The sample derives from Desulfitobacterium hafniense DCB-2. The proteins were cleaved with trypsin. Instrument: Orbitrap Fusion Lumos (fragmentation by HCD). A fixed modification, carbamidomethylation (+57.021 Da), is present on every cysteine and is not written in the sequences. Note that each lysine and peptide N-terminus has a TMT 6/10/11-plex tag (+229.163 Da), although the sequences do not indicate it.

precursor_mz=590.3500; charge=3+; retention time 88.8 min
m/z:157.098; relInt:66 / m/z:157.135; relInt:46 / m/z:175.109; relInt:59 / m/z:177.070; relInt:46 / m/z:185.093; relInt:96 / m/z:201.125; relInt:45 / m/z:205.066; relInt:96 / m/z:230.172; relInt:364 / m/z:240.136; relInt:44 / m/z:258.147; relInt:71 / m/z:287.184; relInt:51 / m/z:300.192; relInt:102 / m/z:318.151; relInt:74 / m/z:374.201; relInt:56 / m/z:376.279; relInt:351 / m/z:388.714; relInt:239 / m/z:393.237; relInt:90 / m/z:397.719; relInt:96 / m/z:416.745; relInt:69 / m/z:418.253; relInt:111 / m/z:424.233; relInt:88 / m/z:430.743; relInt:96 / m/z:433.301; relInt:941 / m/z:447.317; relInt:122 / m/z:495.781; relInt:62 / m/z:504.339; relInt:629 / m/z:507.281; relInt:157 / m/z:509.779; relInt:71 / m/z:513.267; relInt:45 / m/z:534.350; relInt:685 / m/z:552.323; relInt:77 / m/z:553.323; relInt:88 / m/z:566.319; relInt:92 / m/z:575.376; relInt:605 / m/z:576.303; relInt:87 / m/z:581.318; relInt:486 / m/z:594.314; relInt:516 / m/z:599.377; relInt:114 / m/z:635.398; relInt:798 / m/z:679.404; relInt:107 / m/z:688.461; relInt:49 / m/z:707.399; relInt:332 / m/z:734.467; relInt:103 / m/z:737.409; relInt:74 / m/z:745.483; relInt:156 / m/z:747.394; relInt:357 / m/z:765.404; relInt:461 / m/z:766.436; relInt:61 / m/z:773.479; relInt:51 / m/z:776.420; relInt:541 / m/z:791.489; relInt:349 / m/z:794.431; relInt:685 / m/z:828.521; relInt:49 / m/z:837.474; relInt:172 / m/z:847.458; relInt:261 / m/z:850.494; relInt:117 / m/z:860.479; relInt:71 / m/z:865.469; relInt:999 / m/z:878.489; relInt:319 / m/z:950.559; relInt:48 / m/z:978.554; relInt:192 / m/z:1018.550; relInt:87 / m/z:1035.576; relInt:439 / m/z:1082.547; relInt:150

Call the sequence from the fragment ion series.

For precursor m/z 590.3500 and charge 3+: neutral mass 1768.028 Da.

y ions read from the C-terminal end; the starting point is water plus a proton (19.018):
y1 376.279: +357.261 = K(+229.16)
y2 433.301: +57.022 = G
y3 534.350: +101.049 = T
y4 635.398: +101.048 = T
y5 734.467: +99.069 = V
y6 791.489: +57.022 = G
The whole peptide (MH+) lies 977.55 above the last y ion, matching a gap, left open

The b series goes from the N-terminus, and its starting value is a proton (1.007):
b1 393.237: +392.230 = Y with the terminal +229.16
b2 507.281: +114.044 = N
b3 594.314: +87.033 = S
b4 707.399: +113.085 = L/I
b5 794.431: +87.032 = S
b6 865.469: +71.038 = A
b7 978.554: +113.085 = L/I
b8 1035.576: +57.022 = G

Peptide match YNSLSAIGVTTGK; calc. mass 1768.014 Da. Telling L from I takes more than these masses.

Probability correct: 99%
What each peak is:
376.28: y1
433.30: y2
534.35: y3
635.40: y4
734.47: y5
791.49: y6
393.24: b1
507.28: b2
594.31: b3
707.40: b4
794.43: b5
865.47: b6
978.55: b7
1035.58: b8
773.48: y6-18
576.30: b3-18
776.42: b5-18
847.46: b6-18
1018.55: b8-17
566.32: a3
679.40: a4
766.44: a5
837.47: a6
950.56: a7
157.10: internal GV
201.13: internal SL
240.14: internal GVT-18
258.15: internal GVT
230.17: tag ion
Apparently also in the isolation window: STYPSLM(ox)GLAGAK (3+, m/z 590.67): b2 418.25, y2 447.32, y3 504.34, y4 575.38, b3 581.32, y5 688.46, y6 745.48, b5 765.40, b6 878.49, b8 1082.55